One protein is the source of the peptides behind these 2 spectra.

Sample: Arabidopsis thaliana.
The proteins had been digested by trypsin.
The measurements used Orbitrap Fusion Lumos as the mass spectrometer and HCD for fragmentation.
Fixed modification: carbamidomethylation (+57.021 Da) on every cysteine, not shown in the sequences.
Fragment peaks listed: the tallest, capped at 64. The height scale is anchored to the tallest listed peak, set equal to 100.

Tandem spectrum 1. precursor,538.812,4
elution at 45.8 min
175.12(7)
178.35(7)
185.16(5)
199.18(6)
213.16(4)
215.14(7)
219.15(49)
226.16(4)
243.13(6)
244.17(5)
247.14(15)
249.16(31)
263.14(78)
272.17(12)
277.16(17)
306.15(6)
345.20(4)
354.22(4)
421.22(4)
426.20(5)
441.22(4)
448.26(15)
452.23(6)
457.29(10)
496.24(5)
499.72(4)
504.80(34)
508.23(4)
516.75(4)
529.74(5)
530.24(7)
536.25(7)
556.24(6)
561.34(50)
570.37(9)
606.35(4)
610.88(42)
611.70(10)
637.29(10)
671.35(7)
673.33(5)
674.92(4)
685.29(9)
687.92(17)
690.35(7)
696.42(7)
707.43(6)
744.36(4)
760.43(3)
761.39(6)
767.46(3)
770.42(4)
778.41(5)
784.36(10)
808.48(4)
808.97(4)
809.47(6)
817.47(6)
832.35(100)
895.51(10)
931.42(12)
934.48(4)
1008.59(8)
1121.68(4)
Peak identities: y2 (244.17); y4 (457.29); y5 (570.37); y6 (707.43); y6++ (354.22); y7 (808.48); y8 (895.51); y8++ (448.26); y9 (1008.59); y9++ (504.80); y10 (1121.68); y10++ (561.34); y11++ (610.88); y12++ (696.42); y15++ (817.47); b2 (277.16); b6 (690.35); b7 (761.39); y2-H2O (226.16); y12-NH3++ (687.92); y15-NH3++ (808.97); b7-NH3 (744.36); a2 (249.16); y15-NH3++ isotope (809.47)
Best candidate: YLIENGAK[Carbamyl]VILSTHLGRPK
Confidence: good, 90%
Close rivals: nothing close

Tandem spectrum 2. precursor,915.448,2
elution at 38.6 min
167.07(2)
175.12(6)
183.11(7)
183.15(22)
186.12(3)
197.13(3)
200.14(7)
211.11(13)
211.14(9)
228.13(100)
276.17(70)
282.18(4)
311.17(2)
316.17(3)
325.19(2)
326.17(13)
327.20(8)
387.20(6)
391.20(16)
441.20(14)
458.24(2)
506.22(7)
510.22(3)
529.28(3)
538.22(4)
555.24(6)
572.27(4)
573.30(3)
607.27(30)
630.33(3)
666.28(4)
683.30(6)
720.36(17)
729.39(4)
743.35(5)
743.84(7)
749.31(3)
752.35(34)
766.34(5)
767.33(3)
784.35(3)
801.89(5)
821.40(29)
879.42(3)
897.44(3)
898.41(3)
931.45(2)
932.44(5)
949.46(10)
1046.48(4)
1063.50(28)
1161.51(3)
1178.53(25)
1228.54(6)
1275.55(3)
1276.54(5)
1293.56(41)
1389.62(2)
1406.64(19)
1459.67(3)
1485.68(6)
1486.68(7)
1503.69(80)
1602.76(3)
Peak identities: y1 (175.12); y2 (276.17); y3 (391.20); y4 (506.22); y5 (607.27); y6 (720.36); y7 (821.40); y8 (949.46); y9 (1063.50); y10 (1178.53); y11 (1293.56); y12 (1406.64); y13 (1503.69); y13++ (752.35); y14 (1602.76); y14++ (801.89); b2 (228.13); b3 (327.20); y8-H2O (931.45); y8-NH3 (932.44); y9-NH3 (1046.48); y10-NH3 (1161.51); y11-H2O (1275.55); y11-NH3 (1276.54); y12-NH3 (1389.62); y13-H2O (1485.68); y13-NH3 (1486.68); y13-H2O++ (743.35); y13-NH3++ (743.84); b2-NH3 (211.11); a2 (200.14); PL-CO internal (183.15); VP internal (197.13); PL internal (211.14); NVP internal (311.17); PLD internal (326.17); PLDD internal (441.20); PLDDN internal (555.24); PLDDNQ internal (683.30)
Best candidate: LNVPLDDNQTITDDTR
Confidence: firm, 99%
Close rivals: nothing close

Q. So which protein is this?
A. Phosphoglycerate kinase 1, chloroplastic (PGK1, Q9LD57).

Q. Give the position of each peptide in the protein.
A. LNVPLDDNQTITDDTR (101-116), YLIENGAKVILSTHLGRPK (126-144).

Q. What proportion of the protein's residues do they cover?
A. Covered residues: 35/481 (7%).